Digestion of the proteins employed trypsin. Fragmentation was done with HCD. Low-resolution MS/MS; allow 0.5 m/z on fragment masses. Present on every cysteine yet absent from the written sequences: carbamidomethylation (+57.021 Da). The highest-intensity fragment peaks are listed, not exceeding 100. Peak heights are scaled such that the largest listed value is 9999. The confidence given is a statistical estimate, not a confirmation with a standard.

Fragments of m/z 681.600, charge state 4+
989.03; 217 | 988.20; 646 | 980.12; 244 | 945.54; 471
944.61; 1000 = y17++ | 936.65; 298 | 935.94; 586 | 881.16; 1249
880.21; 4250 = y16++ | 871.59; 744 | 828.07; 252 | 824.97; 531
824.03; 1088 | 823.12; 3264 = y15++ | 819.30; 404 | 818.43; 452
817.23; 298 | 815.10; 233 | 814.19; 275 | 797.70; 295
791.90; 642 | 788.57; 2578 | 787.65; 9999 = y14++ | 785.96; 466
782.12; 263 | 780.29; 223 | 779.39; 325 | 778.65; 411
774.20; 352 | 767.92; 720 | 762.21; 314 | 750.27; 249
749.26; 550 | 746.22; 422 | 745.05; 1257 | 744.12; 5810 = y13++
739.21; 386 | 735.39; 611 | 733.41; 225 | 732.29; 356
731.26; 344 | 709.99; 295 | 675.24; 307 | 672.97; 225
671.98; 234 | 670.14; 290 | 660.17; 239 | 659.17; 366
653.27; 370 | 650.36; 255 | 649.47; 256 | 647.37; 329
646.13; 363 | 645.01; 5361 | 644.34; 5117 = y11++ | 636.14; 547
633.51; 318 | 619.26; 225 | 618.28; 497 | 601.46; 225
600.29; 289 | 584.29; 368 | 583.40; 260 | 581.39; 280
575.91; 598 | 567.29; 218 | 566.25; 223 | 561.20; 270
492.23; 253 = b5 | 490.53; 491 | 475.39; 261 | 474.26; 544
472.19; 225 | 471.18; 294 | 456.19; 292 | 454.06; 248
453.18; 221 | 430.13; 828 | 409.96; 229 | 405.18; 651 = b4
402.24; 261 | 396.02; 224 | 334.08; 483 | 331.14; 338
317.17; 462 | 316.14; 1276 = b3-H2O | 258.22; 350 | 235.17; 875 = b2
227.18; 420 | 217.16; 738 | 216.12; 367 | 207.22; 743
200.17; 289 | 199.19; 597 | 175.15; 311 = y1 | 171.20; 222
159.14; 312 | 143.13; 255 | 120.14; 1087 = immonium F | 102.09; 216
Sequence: FSVASSGLSENASQAPARPLSTNLYR (confidence 99%)
Modified residues: none; Elemental formula: C117H187N35O40; Calculated monoisotopic mass: 2722.3675 Da; Share of listed intensity explained: 45%; Observed mass: 2722.371 Da; Order taken from the database: F1-S2, V3-A4, S6-S9, Q14-A15, P16-Y25